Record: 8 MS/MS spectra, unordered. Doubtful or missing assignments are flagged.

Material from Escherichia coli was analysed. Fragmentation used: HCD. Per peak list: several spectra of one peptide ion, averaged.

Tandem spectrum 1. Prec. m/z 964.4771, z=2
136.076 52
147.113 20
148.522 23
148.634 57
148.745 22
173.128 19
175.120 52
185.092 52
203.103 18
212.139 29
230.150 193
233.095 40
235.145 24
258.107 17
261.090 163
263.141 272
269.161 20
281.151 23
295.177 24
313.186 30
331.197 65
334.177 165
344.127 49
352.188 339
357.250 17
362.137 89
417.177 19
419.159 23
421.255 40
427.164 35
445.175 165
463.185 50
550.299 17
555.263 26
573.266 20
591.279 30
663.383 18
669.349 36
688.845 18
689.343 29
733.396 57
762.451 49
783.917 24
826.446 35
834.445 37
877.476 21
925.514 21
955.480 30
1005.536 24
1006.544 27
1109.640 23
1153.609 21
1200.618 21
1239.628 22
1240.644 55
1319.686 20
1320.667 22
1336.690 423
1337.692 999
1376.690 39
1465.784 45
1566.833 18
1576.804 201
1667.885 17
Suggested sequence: METTKPSF(deam)QDVLEFVR
Certainty: 0.99
Interpreted peaks: 175.12 -> y1 +R; 421.26 -> y3 +FV; 550.30 -> y4 +E; 663.38 -> y5 +L; 762.45 -> y6 +V; 877.48 -> y7 +D; 1005.54 -> y8 +Q; 1153.61 -> y9 +F(deam); 1240.64 -> y10 +S; 1337.69 -> y11 +P; 669.35 -> y11 2+; 1465.78 -> y12 +K; 733.40 -> y12 2+; 1566.83 -> y13 +T; 783.92 -> y13 2+; 1667.89 -> y14 +T; 834.45 -> y14 2+; 261.09 -> b2 +ME; 362.14 -> b3 +T; 463.19 -> b4 +T; 591.28 -> b5 +K; 1319.69 -> y11-H2O; 1320.67 -> y11-NH3; 344.13 -> b3-H2O; 445.18 -> b4-H2O; 573.27 -> b5-H2O; 233.10 -> a2; 955.48 -> p-H2O 2+; 185.09 -> int PS; 203.10 -> int TT; 212.14 -> int TK-H2O; 230.15 -> int TK; 295.18 -> int KPS-H2O; 313.19 -> int KPS; 331.20 -> int TTK; 1006.54 -> y8 iso1

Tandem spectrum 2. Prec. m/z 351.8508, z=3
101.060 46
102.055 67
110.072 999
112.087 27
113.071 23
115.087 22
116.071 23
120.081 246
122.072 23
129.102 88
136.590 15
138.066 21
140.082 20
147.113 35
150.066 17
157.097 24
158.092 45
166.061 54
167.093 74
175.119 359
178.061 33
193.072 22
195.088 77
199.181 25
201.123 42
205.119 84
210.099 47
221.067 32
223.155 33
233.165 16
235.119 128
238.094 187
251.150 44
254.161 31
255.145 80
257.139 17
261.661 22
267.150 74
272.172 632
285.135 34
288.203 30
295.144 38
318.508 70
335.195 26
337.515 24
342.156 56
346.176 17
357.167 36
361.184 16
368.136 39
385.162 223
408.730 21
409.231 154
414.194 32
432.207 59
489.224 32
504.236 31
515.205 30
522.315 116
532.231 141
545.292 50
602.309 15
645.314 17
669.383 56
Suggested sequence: (carb)-GHFFLHPR
Certainty: 0.99
Interpreted peaks: 175.12 -> y1 +R; 272.17 -> y2 +P; 136.59 -> y2 2+; 409.23 -> y3 +H; 205.12 -> y3 2+; 522.32 -> y4 +L; 261.66 -> y4 2+; 669.38 -> y5 +F; 335.20 -> y5 2+; 408.73 -> y6 2+ +F; 318.51 -> y7 3+ +H; 238.09 -> b2 +(carb)-GH; 385.16 -> b3 +F; 532.23 -> b4 +F; 645.31 -> b5 +L; 158.09 -> y1-NH3; 254.16 -> y2-H2O; 255.15 -> y2-NH3; 210.10 -> a2; 357.17 -> a3; 504.24 -> a4; 346.18 -> p-NH3 3+; 223.16 -> int LH-CO; 235.12 -> int HP; 251.15 -> int LH; 257.14 -> int HF-CO; 267.15 -> int FF-CO; 285.14 -> int HF; 295.14 -> int FF; 432.21 -> int HFF; 545.29 -> int HFFL; 110.07 -> immonium H; 112.09 -> immonium R-NH3; 120.08 -> immonium F

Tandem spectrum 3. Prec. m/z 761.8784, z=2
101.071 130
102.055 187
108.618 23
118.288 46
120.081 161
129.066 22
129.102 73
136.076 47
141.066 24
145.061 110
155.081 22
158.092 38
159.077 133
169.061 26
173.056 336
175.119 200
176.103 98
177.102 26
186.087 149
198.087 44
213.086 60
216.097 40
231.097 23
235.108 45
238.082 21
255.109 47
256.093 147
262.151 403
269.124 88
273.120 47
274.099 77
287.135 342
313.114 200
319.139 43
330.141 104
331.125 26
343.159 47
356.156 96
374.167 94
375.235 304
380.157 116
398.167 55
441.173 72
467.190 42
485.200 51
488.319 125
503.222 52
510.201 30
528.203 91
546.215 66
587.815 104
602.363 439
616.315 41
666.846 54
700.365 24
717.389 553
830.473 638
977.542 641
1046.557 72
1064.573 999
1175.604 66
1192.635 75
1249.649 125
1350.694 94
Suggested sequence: (carb)-ETGQSFLDNILSR
Certainty: 0.99
Interpreted peaks: 175.12 -> y1 +R; 262.15 -> y2 +S; 375.24 -> y3 +L; 488.32 -> y4 +I; 602.36 -> y5 +N; 717.39 -> y6 +D; 830.47 -> y7 +L; 977.54 -> y8 +F; 1064.57 -> y9 +S; 1192.64 -> y10 +Q; 1249.65 -> y11 +G; 1350.69 -> y12 +T; 173.06 -> b1 +(carb)-E; 331.13 -> b3 +TG; 546.22 -> b5 +QS; 158.09 -> y1-NH3; 700.37 -> y6-NH3; 1046.56 -> y9-H2O; 1175.60 -> y10-NH3; 587.82 -> y10-H2O 2+; 666.85 -> y12-H2O 2+; 256.09 -> b2-H2O; 313.11 -> b3-H2O; 441.17 -> b4-H2O; 528.20 -> b5-H2O; 145.06 -> a1; 141.07 -> int TG-H2O; 159.08 -> int TG; 186.09 -> int GQ; 198.09 -> int QS-H2O; 216.10 -> int QS; 235.11 -> int SF; 255.11 -> int GQS-H2O; 269.12 -> int TGQ-H2O; 273.12 -> int GQS; 287.14 -> int TGQ; 343.16 -> int LDN; 374.17 -> int TGQS; 101.07 -> immonium Q; 102.06 -> immonium E; 120.08 -> immonium F

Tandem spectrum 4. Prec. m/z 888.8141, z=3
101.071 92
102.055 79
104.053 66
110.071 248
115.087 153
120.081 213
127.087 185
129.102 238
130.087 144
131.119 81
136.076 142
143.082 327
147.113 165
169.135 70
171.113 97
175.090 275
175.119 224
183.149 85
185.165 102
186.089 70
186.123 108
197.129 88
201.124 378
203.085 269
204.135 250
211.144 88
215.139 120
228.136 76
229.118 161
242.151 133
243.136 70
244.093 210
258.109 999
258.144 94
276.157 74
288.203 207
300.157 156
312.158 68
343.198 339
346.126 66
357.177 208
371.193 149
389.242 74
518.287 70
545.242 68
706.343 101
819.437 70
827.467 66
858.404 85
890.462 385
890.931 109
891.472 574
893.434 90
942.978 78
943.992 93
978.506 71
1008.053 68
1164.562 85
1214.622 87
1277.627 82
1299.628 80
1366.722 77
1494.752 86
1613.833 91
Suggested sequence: AADIVSDAGM(ox)VIVSVPIHVTEQVIGK
Certainty: 0.55
Interpreted peaks: 147.11 -> y1 +K; 204.14 -> y2 +G; 143.08 -> b2 +AA; 258.11 -> b3 +D; 371.19 -> b4 +I; 129.10 -> y1-H2O; 130.09 -> y1-NH3; 186.12 -> y2-H2O; 115.09 -> a2; 343.20 -> a4; 244.09 -> int DAG; 300.16 -> int ADI; 357.18 -> int EQV; 101.07 -> immonium Q; 102.06 -> immonium E; 104.05 -> immonium M; 110.07 -> immonium H

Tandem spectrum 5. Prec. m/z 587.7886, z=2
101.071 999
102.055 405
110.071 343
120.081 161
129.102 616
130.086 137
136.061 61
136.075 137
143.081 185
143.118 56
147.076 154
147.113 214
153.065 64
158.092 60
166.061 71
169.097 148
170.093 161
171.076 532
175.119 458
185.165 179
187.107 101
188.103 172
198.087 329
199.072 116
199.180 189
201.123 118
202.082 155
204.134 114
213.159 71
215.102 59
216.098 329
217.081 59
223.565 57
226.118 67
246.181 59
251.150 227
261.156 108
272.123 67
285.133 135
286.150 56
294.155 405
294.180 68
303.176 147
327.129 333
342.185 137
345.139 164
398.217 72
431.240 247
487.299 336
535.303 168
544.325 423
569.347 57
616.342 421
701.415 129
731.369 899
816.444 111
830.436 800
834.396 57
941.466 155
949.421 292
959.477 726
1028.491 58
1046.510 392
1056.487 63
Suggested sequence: (cam)-ASEVDEALQR
Certainty: 0.99
Interpreted peaks: 175.12 -> y1 +R; 303.18 -> y2 +Q; 487.30 -> y4 +AL; 616.34 -> y5 +E; 731.37 -> y6 +D; 830.44 -> y7 +V; 959.48 -> y8 +E; 1046.51 -> y9 +S; 216.10 -> b2 +(cam)-AS; 345.14 -> b3 +E; 158.09 -> y1-NH3; 286.15 -> y2-NH3; 941.47 -> y8-H2O; 1028.49 -> y9-H2O; 198.09 -> b2-H2O; 327.13 -> b3-H2O; 101.07 -> a1; 188.10 -> a2; 187.11 -> int VD-CO; 199.07 -> int SE-H2O; 215.10 -> int VD; 217.08 -> int SE; 102.06 -> immonium E

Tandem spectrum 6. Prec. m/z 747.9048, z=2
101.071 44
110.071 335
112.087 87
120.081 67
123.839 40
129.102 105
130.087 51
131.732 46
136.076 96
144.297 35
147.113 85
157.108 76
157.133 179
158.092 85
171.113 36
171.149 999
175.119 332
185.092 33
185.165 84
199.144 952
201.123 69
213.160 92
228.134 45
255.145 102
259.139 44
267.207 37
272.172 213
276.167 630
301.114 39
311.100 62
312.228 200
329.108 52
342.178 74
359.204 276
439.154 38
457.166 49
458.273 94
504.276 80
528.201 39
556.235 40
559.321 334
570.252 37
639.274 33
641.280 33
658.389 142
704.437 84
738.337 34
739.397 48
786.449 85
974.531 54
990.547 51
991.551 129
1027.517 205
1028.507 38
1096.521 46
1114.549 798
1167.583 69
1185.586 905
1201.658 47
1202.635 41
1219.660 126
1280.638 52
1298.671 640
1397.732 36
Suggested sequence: RHN(deam)IVAIADIDTR
Certainty: 0.90
Interpreted peaks: 175.12 -> y1 +R; 276.17 -> y2 +T; 504.28 -> y4 +ID; 1201.66 -> y11; 991.55 -> b9; 1219.66 -> b11 +ID; 157.11 -> y1-H2O; 158.09 -> y1-NH3; 259.14 -> y2-NH3; 974.53 -> b9-NH3; 1202.64 -> b11-NH3; 739.40 -> p-NH3 2+; 110.07 -> immonium H; 112.09 -> immonium R-NH3

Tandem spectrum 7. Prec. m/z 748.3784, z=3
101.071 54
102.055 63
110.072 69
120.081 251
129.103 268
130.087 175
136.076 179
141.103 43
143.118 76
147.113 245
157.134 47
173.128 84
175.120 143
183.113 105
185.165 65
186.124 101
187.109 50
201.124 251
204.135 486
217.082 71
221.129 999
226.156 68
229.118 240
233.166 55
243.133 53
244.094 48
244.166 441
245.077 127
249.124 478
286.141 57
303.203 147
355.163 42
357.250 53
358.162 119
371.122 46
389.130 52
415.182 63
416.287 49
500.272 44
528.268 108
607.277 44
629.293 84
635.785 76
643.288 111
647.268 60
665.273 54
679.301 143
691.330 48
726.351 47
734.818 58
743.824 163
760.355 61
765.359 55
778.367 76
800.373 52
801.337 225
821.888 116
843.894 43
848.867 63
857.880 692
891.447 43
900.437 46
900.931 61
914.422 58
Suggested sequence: LDESGIVYIGAEVTGGDILVGK, carrying a potassium ion in place of a proton (+37.956 Da) at an undetermined site
Certainty: 0.90
Interpreted peaks: 147.11 -> y1 +K; 204.14 -> y2 +G; 303.20 -> y3 +V; 416.29 -> y4 +L; 229.12 -> b2 +LD; 358.16 -> b3 +E; 129.10 -> y1-H2O; 130.09 -> y1-NH3; 186.12 -> y2-H2O; 187.11 -> y2-NH3; 201.12 -> a2; 286.14 -> int GDI; 389.13 -> int DESG; 102.06 -> immonium E; 136.08 -> immonium Y

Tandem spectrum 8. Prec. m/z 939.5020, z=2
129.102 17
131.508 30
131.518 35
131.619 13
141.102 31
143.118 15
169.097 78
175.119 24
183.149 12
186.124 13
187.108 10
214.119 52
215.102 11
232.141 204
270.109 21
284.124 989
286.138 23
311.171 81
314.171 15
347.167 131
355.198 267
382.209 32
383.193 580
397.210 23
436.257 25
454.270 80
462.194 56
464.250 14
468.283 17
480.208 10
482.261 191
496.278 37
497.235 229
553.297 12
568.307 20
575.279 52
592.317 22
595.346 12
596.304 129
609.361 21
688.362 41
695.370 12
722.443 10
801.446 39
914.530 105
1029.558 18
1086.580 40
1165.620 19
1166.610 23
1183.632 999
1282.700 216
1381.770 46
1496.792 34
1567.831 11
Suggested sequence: (carb)-GLPADVVPGDILLLDDGR
Certainty: 0.99
Interpreted peaks: 175.12 -> y1 +R; 232.14 -> y2 +G; 347.17 -> y3 +D; 462.19 -> y4 +D; 575.28 -> y5 +L; 688.36 -> y6 +L; 801.45 -> y7 +L; 914.53 -> y8 +I; 1029.56 -> y9 +D; 1086.58 -> y10 +G; 1183.63 -> y11 +P; 592.32 -> y11 2+; 1282.70 -> y12 +V; 1381.77 -> y13 +V; 1496.79 -> y14 +D; 1567.83 -> y15 +A; 214.12 -> b2 +(carb)-GL; 311.17 -> b3 +P; 382.21 -> b4 +A; 497.24 -> b5 +D; 596.30 -> b6 +V; 695.37 -> b7 +V; 1165.62 -> y11-H2O; 1166.61 -> y11-NH3; 186.12 -> a2; 568.31 -> a6; 141.10 -> int PA-CO; 169.10 -> int PA; 187.11 -> int DV-CO; 215.10 -> int DV; 270.11 -> int PGD; 284.12 -> int PAD; 286.14 -> int ADV; 314.17 -> int DVV; 383.19 -> int PADV; 397.21 -> int LPAD; 482.26 -> int PADVV; 496.28 -> int PGDIL; 609.36 -> int PGDILL